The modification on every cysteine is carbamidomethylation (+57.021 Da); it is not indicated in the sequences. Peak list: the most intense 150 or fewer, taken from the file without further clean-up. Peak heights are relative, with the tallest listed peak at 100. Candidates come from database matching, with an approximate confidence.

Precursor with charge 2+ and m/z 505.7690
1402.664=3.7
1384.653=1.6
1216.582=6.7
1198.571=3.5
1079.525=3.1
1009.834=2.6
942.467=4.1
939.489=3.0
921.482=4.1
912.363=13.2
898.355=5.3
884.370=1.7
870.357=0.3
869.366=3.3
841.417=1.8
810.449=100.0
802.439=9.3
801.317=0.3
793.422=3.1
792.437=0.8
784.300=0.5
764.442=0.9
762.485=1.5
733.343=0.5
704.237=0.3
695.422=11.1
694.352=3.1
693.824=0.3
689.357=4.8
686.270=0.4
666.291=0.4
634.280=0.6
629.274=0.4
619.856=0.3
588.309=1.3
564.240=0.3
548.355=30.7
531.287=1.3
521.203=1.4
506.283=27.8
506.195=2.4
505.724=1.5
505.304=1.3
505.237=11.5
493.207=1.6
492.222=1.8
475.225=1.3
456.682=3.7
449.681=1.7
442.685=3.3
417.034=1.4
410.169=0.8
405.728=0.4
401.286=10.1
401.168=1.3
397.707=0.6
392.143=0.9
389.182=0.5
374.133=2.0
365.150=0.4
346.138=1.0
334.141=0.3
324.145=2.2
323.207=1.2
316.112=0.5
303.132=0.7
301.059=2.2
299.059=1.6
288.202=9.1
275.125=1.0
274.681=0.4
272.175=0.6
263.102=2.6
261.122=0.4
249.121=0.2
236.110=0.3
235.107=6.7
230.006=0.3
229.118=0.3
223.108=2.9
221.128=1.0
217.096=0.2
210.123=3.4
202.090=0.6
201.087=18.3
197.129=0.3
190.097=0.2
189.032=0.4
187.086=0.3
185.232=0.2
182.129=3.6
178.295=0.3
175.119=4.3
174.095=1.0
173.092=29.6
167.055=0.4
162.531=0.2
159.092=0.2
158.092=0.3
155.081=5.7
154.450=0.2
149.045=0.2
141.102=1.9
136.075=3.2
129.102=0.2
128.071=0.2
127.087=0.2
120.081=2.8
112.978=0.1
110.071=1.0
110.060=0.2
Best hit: AEN(deam)FFILR
Estimated confidence: 99%
Mods: deamidation on N3
Molecular formula: C48H71N11O13
Precursor error: +0.2 ppm
Protein: Actin-related protein 2/3 complex subunit 4 (Arpc4, P59999)
Taxon: Mus musculus
Observed mass: 1009.523 Da
Order not shown by the fragments: none
Peak assignments:
mz,ion
175.119,y1
288.202,y2
401.286,y3
548.355,y4
274.681,y4++
695.422,y5
810.449,y6
405.728,y6++
939.489,y7
201.087,b2
316.112,b3
158.092,y1-NH3
793.422,y6-NH3
921.482,y7-H2O
173.092,a2
235.107,internal-N(deam)F-CO
263.102,internal-N(deam)F
374.133,internal-EN(deam)F-H2O
392.143,internal-EN(deam)F
410.169,internal-N(deam)FF
120.081,immonium F
174.095,a2 isotope
202.090,b2 isotope
236.110,internal-N(deam)F-CO isotope

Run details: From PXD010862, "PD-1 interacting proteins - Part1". Source organism: Mus musculus. Sample details: material: CD4+ effector T cells; extract: Strep-Tactin affinity purification of PD-1 complexes. Proteins were proteolysed with trypsin. Acquisition was done on Orbitrap Fusion Lumos. Fragments with a clear isotope pattern were recalculated as singly charged ions.